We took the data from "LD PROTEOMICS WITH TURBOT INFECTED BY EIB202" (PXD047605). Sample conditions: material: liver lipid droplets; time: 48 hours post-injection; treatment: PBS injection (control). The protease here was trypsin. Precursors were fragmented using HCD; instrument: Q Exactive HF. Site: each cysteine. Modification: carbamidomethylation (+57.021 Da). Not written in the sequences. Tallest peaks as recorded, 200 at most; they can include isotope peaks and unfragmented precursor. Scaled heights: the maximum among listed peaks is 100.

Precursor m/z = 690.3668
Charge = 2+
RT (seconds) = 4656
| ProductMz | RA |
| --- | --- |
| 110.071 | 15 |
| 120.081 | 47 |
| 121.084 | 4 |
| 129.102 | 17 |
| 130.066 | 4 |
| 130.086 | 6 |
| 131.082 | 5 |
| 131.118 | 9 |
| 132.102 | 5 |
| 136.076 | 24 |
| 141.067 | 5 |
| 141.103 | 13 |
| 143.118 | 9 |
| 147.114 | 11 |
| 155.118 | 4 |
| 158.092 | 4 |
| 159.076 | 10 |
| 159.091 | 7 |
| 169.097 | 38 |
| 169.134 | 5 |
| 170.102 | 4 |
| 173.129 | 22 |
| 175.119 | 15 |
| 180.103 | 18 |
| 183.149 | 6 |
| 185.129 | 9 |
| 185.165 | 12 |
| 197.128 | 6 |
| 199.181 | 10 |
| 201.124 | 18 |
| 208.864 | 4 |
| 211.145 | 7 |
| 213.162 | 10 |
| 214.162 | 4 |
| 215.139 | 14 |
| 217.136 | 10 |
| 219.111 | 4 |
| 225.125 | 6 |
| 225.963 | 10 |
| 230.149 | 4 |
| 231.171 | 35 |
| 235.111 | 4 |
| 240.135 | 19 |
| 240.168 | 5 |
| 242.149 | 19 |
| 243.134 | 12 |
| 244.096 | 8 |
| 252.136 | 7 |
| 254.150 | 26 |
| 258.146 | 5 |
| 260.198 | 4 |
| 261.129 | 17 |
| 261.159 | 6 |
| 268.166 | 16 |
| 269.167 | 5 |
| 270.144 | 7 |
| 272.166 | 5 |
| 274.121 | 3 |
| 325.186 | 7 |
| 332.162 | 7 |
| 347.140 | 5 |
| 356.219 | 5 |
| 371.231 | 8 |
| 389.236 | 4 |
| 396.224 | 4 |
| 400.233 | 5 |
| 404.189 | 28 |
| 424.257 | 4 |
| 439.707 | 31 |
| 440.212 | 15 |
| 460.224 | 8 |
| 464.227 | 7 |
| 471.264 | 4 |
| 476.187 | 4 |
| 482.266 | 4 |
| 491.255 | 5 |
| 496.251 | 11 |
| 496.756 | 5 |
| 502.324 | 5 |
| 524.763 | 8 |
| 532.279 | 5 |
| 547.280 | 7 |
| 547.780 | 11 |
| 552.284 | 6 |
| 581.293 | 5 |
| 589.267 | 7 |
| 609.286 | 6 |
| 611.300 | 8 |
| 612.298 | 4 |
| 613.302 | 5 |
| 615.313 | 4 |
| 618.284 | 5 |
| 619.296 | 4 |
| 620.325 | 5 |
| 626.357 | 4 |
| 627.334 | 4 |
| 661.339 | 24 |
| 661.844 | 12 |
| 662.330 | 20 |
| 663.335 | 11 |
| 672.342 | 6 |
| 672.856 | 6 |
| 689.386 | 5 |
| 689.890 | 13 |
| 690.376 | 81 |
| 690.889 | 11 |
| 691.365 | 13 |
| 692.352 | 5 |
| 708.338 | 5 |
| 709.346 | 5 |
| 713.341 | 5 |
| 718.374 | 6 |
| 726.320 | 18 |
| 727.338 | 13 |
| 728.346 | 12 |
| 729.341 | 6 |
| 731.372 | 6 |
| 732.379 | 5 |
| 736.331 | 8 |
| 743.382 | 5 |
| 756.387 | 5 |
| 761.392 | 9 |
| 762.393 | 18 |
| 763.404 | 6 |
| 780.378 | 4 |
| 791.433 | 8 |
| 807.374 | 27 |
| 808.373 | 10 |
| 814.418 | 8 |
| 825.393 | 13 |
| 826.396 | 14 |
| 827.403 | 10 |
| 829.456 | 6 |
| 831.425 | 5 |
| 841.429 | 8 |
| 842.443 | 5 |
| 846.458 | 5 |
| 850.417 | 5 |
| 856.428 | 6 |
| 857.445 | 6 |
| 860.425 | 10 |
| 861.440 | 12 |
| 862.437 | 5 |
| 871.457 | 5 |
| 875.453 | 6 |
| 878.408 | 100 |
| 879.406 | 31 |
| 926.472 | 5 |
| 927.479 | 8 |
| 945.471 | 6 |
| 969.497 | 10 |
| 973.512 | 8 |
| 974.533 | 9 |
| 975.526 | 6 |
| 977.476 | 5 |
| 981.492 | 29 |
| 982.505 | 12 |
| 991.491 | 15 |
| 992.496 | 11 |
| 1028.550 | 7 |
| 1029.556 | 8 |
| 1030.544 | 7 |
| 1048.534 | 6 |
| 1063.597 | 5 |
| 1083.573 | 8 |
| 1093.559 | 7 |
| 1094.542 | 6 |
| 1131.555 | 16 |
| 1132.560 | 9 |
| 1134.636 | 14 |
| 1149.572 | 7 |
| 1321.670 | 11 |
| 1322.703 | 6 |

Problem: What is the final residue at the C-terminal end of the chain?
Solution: Leucine or isoleucine, written L/I.

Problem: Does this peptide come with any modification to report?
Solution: Yes, as follows: oxidation on M2.

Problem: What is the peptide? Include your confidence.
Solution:
1. LM(ox)AQEFAALGTVL: secure, 99%

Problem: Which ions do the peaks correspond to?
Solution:
120.08  imm F
121.08  imm F isotope
132.10  y1
197.13  b2-CH4SO
213.16  y2-H2O
231.17  y2
240.14  int GTV-H2O
242.15  int ALG
258.15  int GTV
261.13  b2
268.17  b3-CH4SO
269.17  b3-CH4SO isotope
332.16  b3
347.14  int M(ox)AQ
371.23  y4-H2O
389.24  y4
396.22  b4-CH4SO
460.22  b4
502.32  y5
589.27  b5
672.34  b6-CH4SO
708.34  a6
736.33  b6
807.37  b7
808.37  b7 isotope
814.42  b8-CH4SO
850.42  a8
878.41  b8
879.41  b8 isotope
991.49  b9
992.50  b9 isotope
1030.54  y10-H2O
1048.53  b10
1131.56  b11-H2O
1132.56  b11-H2O isotope
1149.57  b11

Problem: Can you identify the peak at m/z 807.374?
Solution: The identity of the m/z 807.374 peak is b7: the first 7 residues (LMAQEFA), charge 1+.

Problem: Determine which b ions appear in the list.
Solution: b2, b3, b4, b5, b6, b7, b8, b9, b10 and b11.

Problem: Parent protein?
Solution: Synenkephalin (F2P81_001138, A0A6A4TQH0), residues 327 to 339; the same sequence is also encoded elsewhere (other genes: 2).